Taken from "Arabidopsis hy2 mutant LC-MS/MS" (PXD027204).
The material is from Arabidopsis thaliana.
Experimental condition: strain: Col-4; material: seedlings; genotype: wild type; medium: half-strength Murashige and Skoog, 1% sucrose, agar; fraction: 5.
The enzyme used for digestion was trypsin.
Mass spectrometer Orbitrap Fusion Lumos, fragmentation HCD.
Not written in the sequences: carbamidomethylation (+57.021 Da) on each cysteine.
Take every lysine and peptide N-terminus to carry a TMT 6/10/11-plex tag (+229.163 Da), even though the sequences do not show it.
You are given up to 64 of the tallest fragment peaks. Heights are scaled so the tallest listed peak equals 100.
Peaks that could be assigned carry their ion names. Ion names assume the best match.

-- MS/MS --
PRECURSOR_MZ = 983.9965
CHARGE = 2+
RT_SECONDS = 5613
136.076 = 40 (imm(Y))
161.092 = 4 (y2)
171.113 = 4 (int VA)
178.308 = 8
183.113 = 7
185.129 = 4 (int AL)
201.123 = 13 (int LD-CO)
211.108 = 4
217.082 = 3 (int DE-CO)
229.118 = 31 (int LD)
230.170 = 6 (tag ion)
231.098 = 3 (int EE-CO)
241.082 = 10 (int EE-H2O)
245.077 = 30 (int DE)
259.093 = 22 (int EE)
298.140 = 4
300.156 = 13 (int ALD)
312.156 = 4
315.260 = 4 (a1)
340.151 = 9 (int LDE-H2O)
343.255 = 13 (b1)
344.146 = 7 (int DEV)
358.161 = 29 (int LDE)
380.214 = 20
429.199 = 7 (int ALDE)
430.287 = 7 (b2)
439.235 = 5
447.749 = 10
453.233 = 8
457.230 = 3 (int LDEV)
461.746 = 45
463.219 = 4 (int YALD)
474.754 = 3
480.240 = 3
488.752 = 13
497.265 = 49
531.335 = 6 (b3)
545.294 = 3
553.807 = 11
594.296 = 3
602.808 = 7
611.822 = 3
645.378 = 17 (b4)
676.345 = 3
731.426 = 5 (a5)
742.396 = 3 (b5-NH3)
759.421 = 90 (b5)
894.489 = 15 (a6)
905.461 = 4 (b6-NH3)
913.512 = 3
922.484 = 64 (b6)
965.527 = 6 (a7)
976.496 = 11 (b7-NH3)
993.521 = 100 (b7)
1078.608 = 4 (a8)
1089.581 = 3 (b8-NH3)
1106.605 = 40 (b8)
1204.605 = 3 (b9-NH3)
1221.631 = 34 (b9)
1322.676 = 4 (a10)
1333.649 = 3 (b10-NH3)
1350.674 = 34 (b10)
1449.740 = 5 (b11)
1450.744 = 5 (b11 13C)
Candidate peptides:
1) ISTNNYALDEVEEVAA 99%
Precursor mass error: +2.6 ppm
Matched intensity: 77%
Bond coverage: 12 of 15
Neutral mass: 1965.978 Da
Termini: one end was not made by the enzyme